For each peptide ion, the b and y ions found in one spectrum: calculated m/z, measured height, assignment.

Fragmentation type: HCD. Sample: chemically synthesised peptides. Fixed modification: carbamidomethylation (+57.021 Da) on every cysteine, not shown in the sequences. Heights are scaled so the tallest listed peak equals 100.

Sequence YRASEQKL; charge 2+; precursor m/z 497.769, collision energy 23
Mz=132.102, relInt=6, label=y1
Mz=260.197, relInt=19, label=y2
Mz=320.172, relInt=6, label=b2
Mz=368.175, relInt=3, label=b6 2+
Mz=388.255, relInt=20, label=y3
Mz=391.209, relInt=2, label=b3
Mz=416.238, relInt=2, label=y7 2+
Mz=432.222, relInt=43, label=b7 2+
Mz=478.241, relInt=6, label=b4
Mz=607.283, relInt=55, label=b5
Mz=675.367, relInt=5, label=y6
Mz=735.342, relInt=100, label=b6
Mz=863.437, relInt=13, label=b7

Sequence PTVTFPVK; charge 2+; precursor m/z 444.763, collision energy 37
Mz=147.113, relInt=34, label=y1
Mz=199.108, relInt=20, label=b2
Mz=246.181, relInt=11, label=y2
Mz=298.176, relInt=6, label=b3
Mz=343.234, relInt=100, label=y3
Mz=399.224, relInt=9, label=b4
Mz=490.302, relInt=16, label=y4
Mz=546.292, relInt=7, label=b5
Mz=591.350, relInt=9, label=y5
Mz=690.419, relInt=8, label=y6
Mz=791.466, relInt=11, label=y7

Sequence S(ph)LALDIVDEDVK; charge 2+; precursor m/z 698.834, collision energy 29
Mz=147.113, relInt=11, label=y1
Mz=246.181, relInt=18, label=y2
Mz=281.090, relInt=31, label=b2
Mz=352.127, relInt=69, label=b3
Mz=361.208, relInt=8, label=y3
Mz=490.251, relInt=11, label=y4
Mz=704.346, relInt=53, label=y6
Mz=817.430, relInt=41, label=y7
Mz=932.457, relInt=91, label=y8
Mz=1045.541, relInt=100, label=y9
Mz=1116.578, relInt=33, label=y10

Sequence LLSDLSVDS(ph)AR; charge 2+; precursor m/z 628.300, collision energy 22
Mz=175.119, relInt=4, label=y1
Mz=227.175, relInt=47, label=b2
Mz=246.156, relInt=5, label=y2
Mz=314.207, relInt=8, label=b3
Mz=413.154, relInt=3, label=y3
Mz=429.234, relInt=17, label=b4
Mz=515.216, relInt=11, label=y9 2+
Mz=528.181, relInt=14, label=y4
Mz=542.318, relInt=16, label=b5
Mz=571.758, relInt=9, label=y10 2+
Mz=627.250, relInt=13, label=y5
Mz=629.350, relInt=6, label=b6
Mz=714.282, relInt=52, label=y6
Mz=728.419, relInt=2, label=b7
Mz=827.366, relInt=13, label=y7
Mz=942.393, relInt=16, label=y8
Mz=1029.425, relInt=100, label=y9
Mz=1142.509, relInt=4, label=y10

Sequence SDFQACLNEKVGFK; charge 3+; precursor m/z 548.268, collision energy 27
Mz=147.113, relInt=5, label=y1
Mz=203.066, relInt=27, label=b2
Mz=294.181, relInt=2, label=y2
Mz=350.135, relInt=9, label=b3
Mz=351.203, relInt=7, label=y3
Mz=411.229, relInt=3, label=y7 2+
Mz=450.271, relInt=5, label=y4
Mz=467.771, relInt=6, label=y8 2+
Mz=478.193, relInt=3, label=b4
Mz=547.787, relInt=32, label=y9 2+
Mz=549.230, relInt=2, label=b5
Mz=578.366, relInt=4, label=y5
Mz=583.305, relInt=100, label=y10 2+
Mz=647.335, relInt=41, label=y11 2+
Mz=707.409, relInt=4, label=y6
Mz=720.869, relInt=80, label=y12 2+
Mz=778.382, relInt=13, label=y13 2+
Mz=821.452, relInt=11, label=y7
Mz=934.536, relInt=9, label=y8
Mz=1094.566, relInt=6, label=y9
Mz=1165.603, relInt=8, label=y10

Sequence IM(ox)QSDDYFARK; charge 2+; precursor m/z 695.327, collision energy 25
Mz=147.113, relInt=4, label=y1
Mz=261.127, relInt=54, label=b2
Mz=303.214, relInt=10, label=y2
Mz=374.251, relInt=6, label=y3
Mz=389.185, relInt=16, label=b3
Mz=476.217, relInt=4, label=b4
Mz=521.319, relInt=6, label=y4
Mz=565.267, relInt=27, label=y9 2+
Mz=591.244, relInt=13, label=b5
Mz=622.274, relInt=5, label=b10 2+
Mz=638.785, relInt=66, label=y10 2+
Mz=684.383, relInt=32, label=y5
Mz=706.271, relInt=14, label=b6
Mz=799.410, relInt=24, label=y6
Mz=914.437, relInt=26, label=y7
Mz=1001.469, relInt=52, label=y8
Mz=1129.527, relInt=100, label=y9
Mz=1276.563, relInt=4, label=y10

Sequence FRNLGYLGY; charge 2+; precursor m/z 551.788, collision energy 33
Mz=182.081, relInt=91, label=y1
Mz=239.103, relInt=84, label=y2
Mz=294.666, relInt=2, label=b5 2+
Mz=304.177, relInt=3, label=b2
Mz=352.187, relInt=7, label=y3
Mz=376.198, relInt=2, label=b6 2+
Mz=418.220, relInt=5, label=b3
Mz=531.304, relInt=6, label=b4
Mz=588.325, relInt=28, label=b5
Mz=751.389, relInt=100, label=b6
Mz=864.473, relInt=63, label=b7
Mz=921.494, relInt=45, label=b8

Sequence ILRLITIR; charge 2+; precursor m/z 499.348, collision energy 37
Mz=175.119, relInt=100, label=y1
Mz=227.175, relInt=14, label=b2
Mz=288.203, relInt=6, label=y2
Mz=355.750, relInt=2, label=b6 2+
Mz=383.277, relInt=17, label=b3
Mz=386.264, relInt=10, label=y6 2+
Mz=389.251, relInt=14, label=y3
Mz=442.806, relInt=11, label=y7 2+
Mz=496.361, relInt=7, label=b4
Mz=502.335, relInt=23, label=y4
Mz=609.445, relInt=19, label=b5
Mz=615.419, relInt=53, label=y5
Mz=710.492, relInt=40, label=b6
Mz=771.520, relInt=1, label=y6
Mz=823.576, relInt=19, label=b7

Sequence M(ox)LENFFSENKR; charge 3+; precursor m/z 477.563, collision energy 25
Mz=175.119, relInt=4, label=y1
Mz=209.132, relInt=8, label=y3 2+
Mz=261.127, relInt=12, label=b2
Mz=317.169, relInt=21, label=y5 2+
Mz=390.169, relInt=4, label=b3
Mz=390.704, relInt=17, label=y6 2+
Mz=417.257, relInt=8, label=y3
Mz=464.238, relInt=17, label=y7 2+
Mz=504.212, relInt=4, label=b4
Mz=521.259, relInt=38, label=y8 2+
Mz=546.299, relInt=12, label=y4
Mz=585.781, relInt=100, label=y9 2+
Mz=633.331, relInt=50, label=y5
Mz=642.323, relInt=33, label=y10 2+
Mz=651.281, relInt=12, label=b5
Mz=780.400, relInt=12, label=y6

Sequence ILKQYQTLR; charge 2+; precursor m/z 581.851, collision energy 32
Mz=175.119, relInt=19, label=y1
Mz=227.175, relInt=15, label=b2
Mz=288.203, relInt=5, label=y2
Mz=355.270, relInt=4, label=b3
Mz=389.251, relInt=8, label=y3
Mz=468.767, relInt=95, label=y7 2+
Mz=483.329, relInt=13, label=b4
Mz=517.309, relInt=15, label=y4
Mz=525.309, relInt=30, label=y8 2+
Mz=680.373, relInt=63, label=y5
Mz=808.431, relInt=100, label=y6
Mz=936.526, relInt=65, label=y7
Mz=1049.610, relInt=8, label=y8